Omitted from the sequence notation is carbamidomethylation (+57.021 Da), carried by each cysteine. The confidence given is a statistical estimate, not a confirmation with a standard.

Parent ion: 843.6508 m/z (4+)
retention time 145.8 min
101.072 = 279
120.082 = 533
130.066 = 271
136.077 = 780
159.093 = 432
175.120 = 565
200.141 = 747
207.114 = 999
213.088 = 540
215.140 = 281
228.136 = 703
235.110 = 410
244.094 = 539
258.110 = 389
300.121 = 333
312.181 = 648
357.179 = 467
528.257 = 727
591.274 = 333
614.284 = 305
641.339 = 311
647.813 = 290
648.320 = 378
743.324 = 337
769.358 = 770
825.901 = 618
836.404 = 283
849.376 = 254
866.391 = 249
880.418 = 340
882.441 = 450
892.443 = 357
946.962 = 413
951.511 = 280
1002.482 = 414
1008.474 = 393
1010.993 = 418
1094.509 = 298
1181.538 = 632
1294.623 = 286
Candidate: SFSSNELTPDSSVQELINELSSDNHISEHR
Confidence: near certain, 99%
Chemical formula: C140H219N41O56
Error: +5.7 ppm
Matched intensity: 83%
Cleavages seen: 15 of 29
Protein: very-long-chain enoyl-CoA reductase (TSC13, A0A1D8PCD8)
Location: 15-44
Organism: Candida albicans
Peaks accounted for:
  101.07 imm. Q
  120.08 imm. F
  175.12 y1
  200.14 int VQ-28
  207.11 a2
  213.09 int PD
  215.14 int LT
  228.14 int VQ
  235.11 b2
  244.09 int NE
  258.11 int QE
  300.12 int PDS
  312.18 y2
  357.18 int NEL
  528.26 y4
  591.27 y10^2
  614.28 int PDSSVQ
  641.34 y5
  647.81 y11^2
  648.32 y11^2 iso1
  769.36 y13^2
  825.90 y14^2
  849.38 b8-17
  866.39 b8
  882.44 y15^2
  892.44 y7
  946.96 y16^2
  1002.48 y17-17^2
  1010.99 y17^2
  1094.51 y9
  1181.54 y10
  1294.62 y11

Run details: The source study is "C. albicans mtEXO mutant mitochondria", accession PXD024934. The sample derives from Candida albicans. The sample: material: isolated mitochondria; extract: FASP trypsin digest. The peptides result from digestion with trypsin. Mass spectrometer: LTQ Orbitrap Elite. Fragmentation method: HCD.